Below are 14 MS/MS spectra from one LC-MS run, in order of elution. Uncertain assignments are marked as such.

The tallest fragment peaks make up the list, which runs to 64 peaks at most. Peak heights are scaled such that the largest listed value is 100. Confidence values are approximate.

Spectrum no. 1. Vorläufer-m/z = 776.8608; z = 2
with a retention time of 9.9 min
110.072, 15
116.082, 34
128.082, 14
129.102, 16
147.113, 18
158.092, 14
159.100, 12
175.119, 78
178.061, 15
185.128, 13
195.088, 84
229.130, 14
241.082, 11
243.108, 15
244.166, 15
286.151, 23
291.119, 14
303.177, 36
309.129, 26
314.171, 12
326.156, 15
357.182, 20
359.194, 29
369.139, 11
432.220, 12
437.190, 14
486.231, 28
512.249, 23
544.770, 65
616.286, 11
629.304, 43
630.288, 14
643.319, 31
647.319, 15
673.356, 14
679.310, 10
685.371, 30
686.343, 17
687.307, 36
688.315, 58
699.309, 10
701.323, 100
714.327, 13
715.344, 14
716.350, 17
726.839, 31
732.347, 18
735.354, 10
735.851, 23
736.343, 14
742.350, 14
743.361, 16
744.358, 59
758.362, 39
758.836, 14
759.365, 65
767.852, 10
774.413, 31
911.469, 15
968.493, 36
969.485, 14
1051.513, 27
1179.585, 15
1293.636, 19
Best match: GHNQM[+15.9949]GHTQGALER isolated at M+1
Posterior probability: 99%
Elemental formula: C61H98N24O22S; Calculated monoisotopic mass: 1550.7008 Da; Matched intensity: 30%; Measured neutral mass: 1551.707 Da (M+1 peak)
Fragment assignments: 195.088 b2; 175.119 y1; 744.358 parent-CH4SO++; 968.493 y9; 774.413 y7; 309.129 b3; 286.151 y2-H2O; 1293.636 y12-CH4SO; 110.072 immonium H; 1179.585 y11-CH4SO; 911.469 y8; 673.356 y6; 437.190 b4; 291.119 b3-H2O; 158.092 y1-NH3; 314.171 internal-ALE; 767.852 parent-NH3++

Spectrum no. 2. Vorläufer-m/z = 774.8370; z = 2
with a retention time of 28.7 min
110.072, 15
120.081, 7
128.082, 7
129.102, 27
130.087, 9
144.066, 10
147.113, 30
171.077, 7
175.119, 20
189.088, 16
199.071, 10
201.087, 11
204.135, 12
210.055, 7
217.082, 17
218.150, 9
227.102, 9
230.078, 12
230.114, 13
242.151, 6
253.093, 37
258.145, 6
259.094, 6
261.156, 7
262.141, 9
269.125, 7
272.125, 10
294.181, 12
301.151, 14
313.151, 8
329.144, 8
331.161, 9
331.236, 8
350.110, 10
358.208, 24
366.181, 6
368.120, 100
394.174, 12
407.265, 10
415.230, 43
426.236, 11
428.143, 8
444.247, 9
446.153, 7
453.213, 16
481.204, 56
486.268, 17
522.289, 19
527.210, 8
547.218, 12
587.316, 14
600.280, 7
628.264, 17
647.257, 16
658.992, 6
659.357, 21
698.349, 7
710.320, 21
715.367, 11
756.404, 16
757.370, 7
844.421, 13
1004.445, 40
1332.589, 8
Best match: DTN[+0.9840]GGVC[+57.0215]EQTAGPGGK
Posterior probability: 98%
Elemental formula: C60H97N19O27S; Calculated monoisotopic mass: 1547.6522 Da; Matched intensity: 40%; Measured neutral mass: 1547.659 Da
Fragment assignments: 415.230 y5; 1004.445 y10; 147.113 y1; 129.102 y1-H2O; 358.208 y4; 217.082 b2; 486.268 y6; 189.088 a2; 587.316 y7; 301.151 internal-QTA; 230.114 internal-TAG; 844.421 y9; 204.135 y2; 230.078 internal-N[+0.9840]GG; 715.367 y8; 199.071 b2-H2O; 130.087 y1-NH3; 329.144 internal-N[+0.9840]GGV; 428.143 b5-H2O; 527.210 b6-H2O; 1332.589 y14; 269.125 internal-GPGG; 600.280 y13-H2O++; 261.156 y3; 446.153 b5; 698.349 y8-NH3

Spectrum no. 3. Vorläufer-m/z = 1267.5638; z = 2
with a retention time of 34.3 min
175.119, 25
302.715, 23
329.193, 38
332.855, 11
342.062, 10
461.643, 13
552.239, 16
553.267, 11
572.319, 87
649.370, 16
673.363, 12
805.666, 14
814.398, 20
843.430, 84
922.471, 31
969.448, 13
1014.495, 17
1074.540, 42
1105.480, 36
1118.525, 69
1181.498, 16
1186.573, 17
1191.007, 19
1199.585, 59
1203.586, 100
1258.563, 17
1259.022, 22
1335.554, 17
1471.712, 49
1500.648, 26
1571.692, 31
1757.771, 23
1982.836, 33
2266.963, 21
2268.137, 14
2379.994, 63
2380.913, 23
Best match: GPP[+15.9949]GP[+15.9949]GGPQGEAGEDGGAGNP[+15.9949]GTP[+15.9949]GQVR
Posterior probability: 35%
Measured neutral mass: 2533.113 Da
Fragment assignments: 572.319 y5; 843.430 y8; 2379.994 y26; 1199.585 y13; 1105.480 y24++; 1571.692 y17; 1500.648 y16; 175.119 y1; 1757.771 y19; 1259.022 parent-NH3++; 2266.963 y25; 1335.554 b15; 1258.563 parent-H2O++; 1014.495 y10; 1181.498 y26-H2O++; 552.239 b7; 673.363 y6

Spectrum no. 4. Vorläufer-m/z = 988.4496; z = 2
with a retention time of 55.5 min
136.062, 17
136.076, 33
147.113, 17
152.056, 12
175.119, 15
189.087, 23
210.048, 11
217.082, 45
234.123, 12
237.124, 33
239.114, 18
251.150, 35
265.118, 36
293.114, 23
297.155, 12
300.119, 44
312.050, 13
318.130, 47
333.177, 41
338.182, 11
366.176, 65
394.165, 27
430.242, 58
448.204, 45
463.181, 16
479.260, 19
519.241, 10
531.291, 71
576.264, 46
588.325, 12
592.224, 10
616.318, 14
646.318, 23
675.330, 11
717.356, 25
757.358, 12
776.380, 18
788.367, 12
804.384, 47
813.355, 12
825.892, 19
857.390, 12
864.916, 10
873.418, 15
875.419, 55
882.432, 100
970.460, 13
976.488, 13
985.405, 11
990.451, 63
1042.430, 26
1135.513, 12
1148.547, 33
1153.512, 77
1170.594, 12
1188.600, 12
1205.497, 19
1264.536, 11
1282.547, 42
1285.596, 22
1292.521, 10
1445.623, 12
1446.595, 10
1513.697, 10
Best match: DEAAAGSQDSLLDSGGGGRGR
Posterior probability: 20%
Other candidates: ESGEAFSQFTSEKEQDR isolated at M+1 (20%)
Measured neutral mass: 1974.885 Da
Fragment assignments for the first candidate: 217.082 a2; 175.119 y1; 616.318 y7

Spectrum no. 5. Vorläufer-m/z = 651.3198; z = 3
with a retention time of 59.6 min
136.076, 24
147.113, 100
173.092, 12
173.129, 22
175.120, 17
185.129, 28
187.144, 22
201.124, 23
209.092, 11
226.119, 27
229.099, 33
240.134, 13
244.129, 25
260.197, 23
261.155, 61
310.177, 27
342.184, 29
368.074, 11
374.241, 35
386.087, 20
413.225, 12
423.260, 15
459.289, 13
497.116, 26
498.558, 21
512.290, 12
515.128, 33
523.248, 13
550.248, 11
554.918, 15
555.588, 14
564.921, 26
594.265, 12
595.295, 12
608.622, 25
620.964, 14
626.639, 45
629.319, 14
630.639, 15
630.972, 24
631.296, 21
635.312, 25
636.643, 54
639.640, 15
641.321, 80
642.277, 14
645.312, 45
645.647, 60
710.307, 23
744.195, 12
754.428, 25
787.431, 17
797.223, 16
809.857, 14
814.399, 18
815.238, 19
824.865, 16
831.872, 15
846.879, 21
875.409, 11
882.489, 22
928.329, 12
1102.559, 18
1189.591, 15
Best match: TIREEGQISPQTDAQLK plus a calcium ion in place of two protons (+37.947 Da), site not determined
Posterior probability: 30%
Measured neutral mass: 1950.938 Da
Fragment assignments: 147.113 y1; 645.647 parent-NH3+++; 645.312 parent-H2O+++; 260.197 y2; 187.144 a2; 846.879 b15++; 814.399 b7; 629.319 b5; 459.289 y4; 594.265 y5-H2O

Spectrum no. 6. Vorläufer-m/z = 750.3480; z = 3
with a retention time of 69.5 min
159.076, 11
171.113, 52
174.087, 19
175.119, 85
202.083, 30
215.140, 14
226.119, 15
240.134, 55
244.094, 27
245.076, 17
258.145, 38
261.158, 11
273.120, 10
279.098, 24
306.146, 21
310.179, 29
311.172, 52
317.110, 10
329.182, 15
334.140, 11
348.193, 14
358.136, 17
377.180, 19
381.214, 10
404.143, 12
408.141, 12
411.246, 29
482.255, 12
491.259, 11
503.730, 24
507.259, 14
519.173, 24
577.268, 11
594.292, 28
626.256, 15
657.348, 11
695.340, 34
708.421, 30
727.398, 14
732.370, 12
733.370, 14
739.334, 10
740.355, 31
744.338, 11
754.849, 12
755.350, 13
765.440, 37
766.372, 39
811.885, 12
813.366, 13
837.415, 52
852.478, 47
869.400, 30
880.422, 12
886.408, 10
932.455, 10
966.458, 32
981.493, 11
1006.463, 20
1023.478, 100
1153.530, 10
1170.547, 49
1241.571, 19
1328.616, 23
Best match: NSDATHIFHAFHEGSSQAYK isolated at M+2
Posterior probability: 99%
Elemental formula: C99H139N29O32; Calculated monoisotopic mass: 2246.0141 Da; Matched intensity: 27%; Measured neutral mass: 2248.022 Da (M+2 peak)
Fragment assignments: 1023.478 b9; 740.355 y7; 202.083 b2; 869.400 y8; 310.179 y2; 503.730 y9++; 1006.463 y9; 1241.571 b11; 174.087 a2; 626.256 b6; 755.350 y13++ M+1; 754.849 y13++; 491.259 y4-H2O; 577.268 y10++; 317.110 b3; 886.408 b8; 1153.530 y10; 739.334 b7; 381.214 y3

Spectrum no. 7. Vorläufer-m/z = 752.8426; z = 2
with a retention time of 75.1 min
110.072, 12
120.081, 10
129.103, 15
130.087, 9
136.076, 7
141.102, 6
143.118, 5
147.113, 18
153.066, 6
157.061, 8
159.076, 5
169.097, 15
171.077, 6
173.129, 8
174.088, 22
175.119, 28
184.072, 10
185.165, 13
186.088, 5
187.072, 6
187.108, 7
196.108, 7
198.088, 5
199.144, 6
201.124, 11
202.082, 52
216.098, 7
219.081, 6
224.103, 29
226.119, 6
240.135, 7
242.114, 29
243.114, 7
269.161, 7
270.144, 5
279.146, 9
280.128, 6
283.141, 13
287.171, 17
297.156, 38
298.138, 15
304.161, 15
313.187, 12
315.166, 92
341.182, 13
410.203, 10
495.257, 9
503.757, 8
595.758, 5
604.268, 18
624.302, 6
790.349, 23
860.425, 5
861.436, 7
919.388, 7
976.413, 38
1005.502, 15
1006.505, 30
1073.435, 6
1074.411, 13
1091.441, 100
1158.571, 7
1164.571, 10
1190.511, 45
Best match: NSLVN[+0.9840]GEWGNEER
Posterior probability: 90%
Elemental formula: C62H93N19O25; Calculated monoisotopic mass: 1503.6590 Da; Matched intensity: 58%; Measured neutral mass: 1503.671 Da
Fragment assignments: 1091.441 y9; 315.166 b3; 202.082 b2; 1190.511 y10; 297.156 b3-H2O; 976.413 y8; 175.119 y1; 790.349 y6; 174.088 a2; 604.268 y5; 287.171 a3; 298.138 b3-NH3; 304.161 y2; 1074.411 y9-NH3; 201.124 internal-SL; 184.072 b2-H2O; 173.129 internal-SL-CO; 919.388 y7; 1073.435 y9-H2O; 187.072 internal-GE; 159.076 internal-GE-CO; 595.758 y10++

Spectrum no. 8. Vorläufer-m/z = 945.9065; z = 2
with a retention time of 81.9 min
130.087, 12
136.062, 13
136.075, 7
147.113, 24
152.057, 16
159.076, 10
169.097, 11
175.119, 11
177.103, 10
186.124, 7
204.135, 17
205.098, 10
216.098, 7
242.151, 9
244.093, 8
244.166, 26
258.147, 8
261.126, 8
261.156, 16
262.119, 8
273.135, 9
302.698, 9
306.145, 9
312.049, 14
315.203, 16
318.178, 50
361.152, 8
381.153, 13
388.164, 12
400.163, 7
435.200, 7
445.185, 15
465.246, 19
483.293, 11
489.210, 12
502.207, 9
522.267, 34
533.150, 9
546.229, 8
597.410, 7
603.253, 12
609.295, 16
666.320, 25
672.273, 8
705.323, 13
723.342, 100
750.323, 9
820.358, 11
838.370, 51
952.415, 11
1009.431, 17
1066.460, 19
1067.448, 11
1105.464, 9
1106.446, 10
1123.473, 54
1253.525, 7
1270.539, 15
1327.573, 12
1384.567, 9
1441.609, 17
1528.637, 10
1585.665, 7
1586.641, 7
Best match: TGFGSGGGFGGGNN[+0.9840]GGSGFGGGK
Posterior probability: 95%
Elemental formula: C79H111N25O30; Calculated monoisotopic mass: 1889.7929 Da; Matched intensity: 69%; Measured neutral mass: 1889.798 Da
Fragment assignments: 723.342 y9; 1123.473 y14; 838.370 y10; 318.178 y4; 522.267 y6; 666.320 y8; 147.113 y1; 465.246 y5; 1066.460 y13; 204.135 y2; 1441.609 y18; 1009.431 y12; 261.156 y3; 609.295 y7; 1270.539 y15; 705.323 y9-H2O; 1327.573 y16; 603.253 b8-H2O; 489.210 b6-H2O; 130.087 y1-NH3; 820.358 y10-H2O; 952.415 y11; 159.076 b2; 177.103 internal-GF-CO; 205.098 internal-GF; 1106.446 y14-NH3; 1528.637 y19; 306.145 b3; 750.323 b9-H2O; 1105.464 y14-H2O; 546.229 b7-H2O; 262.119 internal-GFG; 1585.665 y20; 1253.525 y15-NH3; 186.124 y2-H2O

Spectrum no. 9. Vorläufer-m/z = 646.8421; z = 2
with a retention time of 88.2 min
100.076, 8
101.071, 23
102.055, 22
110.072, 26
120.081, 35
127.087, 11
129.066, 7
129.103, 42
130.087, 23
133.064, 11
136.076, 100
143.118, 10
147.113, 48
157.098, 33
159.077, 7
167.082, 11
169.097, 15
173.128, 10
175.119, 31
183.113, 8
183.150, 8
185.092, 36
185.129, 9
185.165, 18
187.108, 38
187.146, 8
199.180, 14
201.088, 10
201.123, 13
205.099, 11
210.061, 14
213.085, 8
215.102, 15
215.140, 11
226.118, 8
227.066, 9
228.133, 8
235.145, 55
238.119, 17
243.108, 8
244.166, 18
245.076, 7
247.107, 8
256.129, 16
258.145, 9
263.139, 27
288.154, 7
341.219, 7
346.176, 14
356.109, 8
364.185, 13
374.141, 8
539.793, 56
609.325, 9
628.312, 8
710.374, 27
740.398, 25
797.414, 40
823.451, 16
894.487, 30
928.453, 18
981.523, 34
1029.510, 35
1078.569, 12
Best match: VDPSAITK[+58.0055]FEK
Posterior probability: 75%
Measured neutral mass: 1291.670 Da
Fragment assignments: 539.793 y9++; 147.113 y1; 129.103 y1-H2O; 187.108 a2; 120.081 immonium F; 981.523 y8; 894.487 y7; 710.374 y5; 130.087 y1-NH3; 102.055 immonium E; 238.119 internal-PSA-H2O; 823.451 y6; 256.129 internal-PSA; 215.102 b2; 1078.569 y9; 609.325 y4; 258.145 y2-H2O

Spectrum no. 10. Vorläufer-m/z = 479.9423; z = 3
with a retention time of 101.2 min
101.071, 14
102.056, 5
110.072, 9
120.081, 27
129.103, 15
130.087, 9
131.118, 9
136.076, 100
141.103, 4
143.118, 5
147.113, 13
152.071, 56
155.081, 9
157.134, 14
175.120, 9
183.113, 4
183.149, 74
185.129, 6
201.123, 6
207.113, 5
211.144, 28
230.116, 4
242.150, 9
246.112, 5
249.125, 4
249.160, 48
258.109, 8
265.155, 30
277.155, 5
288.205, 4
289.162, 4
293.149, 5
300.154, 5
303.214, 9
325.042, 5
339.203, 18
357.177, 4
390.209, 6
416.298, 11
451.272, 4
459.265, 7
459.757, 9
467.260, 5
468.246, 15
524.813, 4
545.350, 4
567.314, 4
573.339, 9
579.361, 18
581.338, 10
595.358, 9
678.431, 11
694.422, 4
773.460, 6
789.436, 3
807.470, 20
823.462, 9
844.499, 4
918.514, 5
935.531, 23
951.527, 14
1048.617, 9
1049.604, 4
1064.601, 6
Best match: LYP[+15.9949]LQEVYIRK
Posterior probability: 70%
Measured neutral mass: 1436.805 Da
Fragment assignments: 136.076 immonium Y; 249.160 a2; 935.531 y7; 807.470 y6; 579.361 y4; 129.103 y1-H2O; 101.071 immonium Q; 147.113 y1; 416.298 y3; 678.431 y5; 581.338 y9++; 459.757 y7-NH3++; 1048.617 y8; 130.087 y1-NH3; 303.214 y2; 459.265 y7-H2O++; 277.155 b2; 918.514 y7-NH3; 102.056 immonium E; 524.813 y8++; 357.177 internal-QEV

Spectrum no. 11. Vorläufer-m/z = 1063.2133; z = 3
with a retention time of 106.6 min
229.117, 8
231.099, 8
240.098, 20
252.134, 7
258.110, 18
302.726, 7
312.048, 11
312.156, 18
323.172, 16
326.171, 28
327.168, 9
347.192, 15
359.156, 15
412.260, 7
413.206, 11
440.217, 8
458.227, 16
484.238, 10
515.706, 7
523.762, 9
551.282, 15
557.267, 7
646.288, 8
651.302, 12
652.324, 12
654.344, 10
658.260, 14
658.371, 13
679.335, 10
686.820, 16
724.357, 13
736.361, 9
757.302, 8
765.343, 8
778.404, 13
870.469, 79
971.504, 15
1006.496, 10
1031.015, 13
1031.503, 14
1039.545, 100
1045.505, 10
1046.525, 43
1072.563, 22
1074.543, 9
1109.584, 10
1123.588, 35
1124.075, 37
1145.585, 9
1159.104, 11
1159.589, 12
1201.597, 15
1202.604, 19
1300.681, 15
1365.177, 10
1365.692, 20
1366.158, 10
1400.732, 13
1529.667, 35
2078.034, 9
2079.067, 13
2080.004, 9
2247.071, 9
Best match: VTEQPVESAPAPPQVEQVVETTPPASENKK isolated at M+1
Posterior probability: 90%
Elemental formula: C138H224N36O50; Calculated monoisotopic mass: 3185.6092 Da; Matched intensity: 48%; Measured neutral mass: 3186.618 Da (M+1 peak)
Fragment assignments: 1039.545 y19++; 870.469 y8; 1123.588 y21++; 326.171 internal-PVE; 1072.563 y10; 1202.604 y23++; 312.156 b3-H2O; 458.227 b4; 323.172 internal-PPQ; 359.156 internal-TEQ; 971.504 y9; 551.282 internal-PPQVE; 1300.681 y12; 1201.597 y11; 1031.015 y19-NH3++; 1159.104 y22++; 413.206 internal-PVES; 654.344 b6; 1365.177 y26++; 484.238 internal-PVESA; 327.168 internal-SAPA; 440.217 b4-H2O

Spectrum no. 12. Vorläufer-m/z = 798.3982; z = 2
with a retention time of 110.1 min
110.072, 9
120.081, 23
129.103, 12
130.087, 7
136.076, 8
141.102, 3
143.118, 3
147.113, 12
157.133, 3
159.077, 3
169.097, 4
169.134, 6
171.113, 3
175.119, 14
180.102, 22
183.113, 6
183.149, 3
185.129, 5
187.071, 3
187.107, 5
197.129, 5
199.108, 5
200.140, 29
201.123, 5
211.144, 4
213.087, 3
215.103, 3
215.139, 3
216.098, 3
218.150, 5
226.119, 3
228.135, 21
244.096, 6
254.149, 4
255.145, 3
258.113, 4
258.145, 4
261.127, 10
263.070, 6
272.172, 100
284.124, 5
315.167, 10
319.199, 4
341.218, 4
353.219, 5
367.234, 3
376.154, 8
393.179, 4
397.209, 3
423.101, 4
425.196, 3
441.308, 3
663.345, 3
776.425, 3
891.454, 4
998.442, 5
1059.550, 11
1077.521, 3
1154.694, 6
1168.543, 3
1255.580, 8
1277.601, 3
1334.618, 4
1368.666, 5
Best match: NILSAVGVDADAETAK and a sodium ion in place of a proton (+21.982 Da), position not fixed by the fragments
Posterior probability: 90%
Measured neutral mass: 1594.782 Da
Fragment assignments: 200.140 a2; 228.135 b2; 147.113 y1; 129.103 y1-H2O; 315.167 internal-SAVG; 1255.580 y13; 130.087 y1-NH3; 1368.666 y14; 201.123 y2-NH3; 998.442 y10; 218.150 y2; 891.454 b9; 319.199 y3; 341.218 b3; 258.145 internal-SAV; 1277.601 b13; 1168.543 y12; 1077.521 b11

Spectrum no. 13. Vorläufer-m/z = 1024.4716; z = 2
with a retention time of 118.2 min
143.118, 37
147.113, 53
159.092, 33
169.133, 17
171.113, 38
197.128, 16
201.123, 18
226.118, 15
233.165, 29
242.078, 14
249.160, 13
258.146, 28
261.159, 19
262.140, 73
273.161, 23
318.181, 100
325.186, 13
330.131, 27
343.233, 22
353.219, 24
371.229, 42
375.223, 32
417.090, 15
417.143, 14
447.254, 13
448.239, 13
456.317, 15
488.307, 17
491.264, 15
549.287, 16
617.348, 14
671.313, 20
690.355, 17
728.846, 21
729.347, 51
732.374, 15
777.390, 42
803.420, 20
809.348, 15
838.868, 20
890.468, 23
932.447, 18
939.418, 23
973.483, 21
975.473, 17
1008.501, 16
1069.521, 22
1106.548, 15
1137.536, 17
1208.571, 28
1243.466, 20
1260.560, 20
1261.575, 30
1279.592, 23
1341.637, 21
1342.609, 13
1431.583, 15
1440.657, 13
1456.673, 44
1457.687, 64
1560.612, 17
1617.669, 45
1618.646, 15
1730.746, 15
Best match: GIFIC[+57.0215]DGSQ[+0.9840]HEADELIDK
Posterior probability: 95%
Elemental formula: C87H134N22O33S; Calculated monoisotopic mass: 2046.9204 Da; Matched intensity: 36%; Measured neutral mass: 2046.929 Da
Fragment assignments: 318.181 b3; 262.140 y2; 147.113 y1; 1617.669 y14; 171.113 b2; 143.118 a2; 375.223 y3; 939.418 y16++; 1069.521 y9; 803.420 y7; 932.447 y8; 1560.612 b14; 488.307 y4; 732.374 y6; 809.348 y14++; 1730.746 y15; 1431.583 b13; 617.348 y5; 1342.609 y12

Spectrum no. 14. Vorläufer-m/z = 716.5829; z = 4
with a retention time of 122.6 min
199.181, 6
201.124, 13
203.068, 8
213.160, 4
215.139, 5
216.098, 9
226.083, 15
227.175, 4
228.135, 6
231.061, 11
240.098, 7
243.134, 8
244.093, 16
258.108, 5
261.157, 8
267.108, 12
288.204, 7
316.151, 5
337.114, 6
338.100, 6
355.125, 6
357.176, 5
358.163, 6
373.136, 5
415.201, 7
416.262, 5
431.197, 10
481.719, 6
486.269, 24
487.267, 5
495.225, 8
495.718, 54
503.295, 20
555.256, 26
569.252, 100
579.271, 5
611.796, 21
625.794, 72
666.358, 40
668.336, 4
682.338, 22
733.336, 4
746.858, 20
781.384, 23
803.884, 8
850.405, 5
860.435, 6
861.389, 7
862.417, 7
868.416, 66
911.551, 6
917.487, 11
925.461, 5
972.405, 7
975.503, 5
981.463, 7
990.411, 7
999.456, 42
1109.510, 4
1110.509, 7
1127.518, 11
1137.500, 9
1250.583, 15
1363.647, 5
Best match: HELDTHGAEFLIENEQMSDYSQIR isolated at M+1
Posterior probability: 99%
Elemental formula: C122H184N34O44S; Calculated monoisotopic mass: 2861.2926 Da; Matched intensity: 81%; Measured neutral mass: 2862.302 Da (M+1 peak)
Fragment assignments: 569.252 b10++; 625.794 b11++; 868.416 y7; 495.718 b9++; 999.456 y8; 666.358 y5; 555.256 y9-H2O++; 486.269 y4-NH3; 781.384 y6; 682.338 b12++; 503.295 y4; 746.858 b13++; 244.093 internal-EN; 1250.583 b11; 226.083 internal-EN-H2O; 267.108 b2; 1127.518 y9; 431.197 b8++; 1137.500 b10; 216.098 internal-SQ; 495.225 b4; 803.884 b14++; 203.068 internal-SD; 243.134 internal-EL; 861.389 b8; 1110.509 y9-H2O M+1; 288.204 y2; 240.098 internal-EQ-H2O; 199.181 internal-LI-CO; 355.125 internal-ENE-H2O; 358.163 b6-H2O++; 258.108 internal-EQ; 373.136 internal-ENE; 416.262 y3; 215.139 internal-EL-CO; 579.271 b15+++; 850.405 y7-H2O; 357.176 internal-IEN; 1109.510 y9-H2O; 227.175 internal-LI; 733.336 b6

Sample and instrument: Organisms in this study: Caenorhabditis elegans and Homo sapiens. Digestion enzyme: trypsin. Instrument: Q Exactive HF (fragmentation by HCD).